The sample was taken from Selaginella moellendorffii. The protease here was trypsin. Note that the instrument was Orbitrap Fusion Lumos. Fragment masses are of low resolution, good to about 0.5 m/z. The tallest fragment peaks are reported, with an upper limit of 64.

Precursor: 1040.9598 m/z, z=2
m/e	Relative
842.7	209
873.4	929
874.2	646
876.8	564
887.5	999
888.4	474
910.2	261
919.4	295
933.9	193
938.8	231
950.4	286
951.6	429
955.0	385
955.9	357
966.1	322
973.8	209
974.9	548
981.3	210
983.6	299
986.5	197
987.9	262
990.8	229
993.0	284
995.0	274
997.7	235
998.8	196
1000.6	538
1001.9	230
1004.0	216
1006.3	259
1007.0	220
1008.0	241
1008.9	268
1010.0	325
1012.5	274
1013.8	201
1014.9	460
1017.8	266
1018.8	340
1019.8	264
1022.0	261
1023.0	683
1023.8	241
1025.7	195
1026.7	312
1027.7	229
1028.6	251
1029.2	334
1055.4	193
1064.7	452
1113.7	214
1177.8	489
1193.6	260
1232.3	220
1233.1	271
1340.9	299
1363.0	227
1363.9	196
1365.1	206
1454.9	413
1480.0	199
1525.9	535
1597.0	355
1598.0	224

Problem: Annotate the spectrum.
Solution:
951.6 y8
974.9 b17^2
1017.8 b9
1064.7 y9
1113.7 b10-NH3
1177.8 y10
1340.9 y11
1454.9 y12
1525.9 y13
1597.0 y14
1598.0 y14+i

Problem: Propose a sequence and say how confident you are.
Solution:
1) NEQLAANYLLEHSGDYED (0.99)

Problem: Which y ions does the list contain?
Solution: y8, y9, y10, y11, y12, y13 and y14.

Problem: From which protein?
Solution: Ubiquitin receptor RAD23 (SELMODRAFT_82644, D8R1C4), residues 368 to 385; it is shared, with other genes numbering 1.

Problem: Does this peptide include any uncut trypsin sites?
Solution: Zero.

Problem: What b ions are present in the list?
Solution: b9 and b17.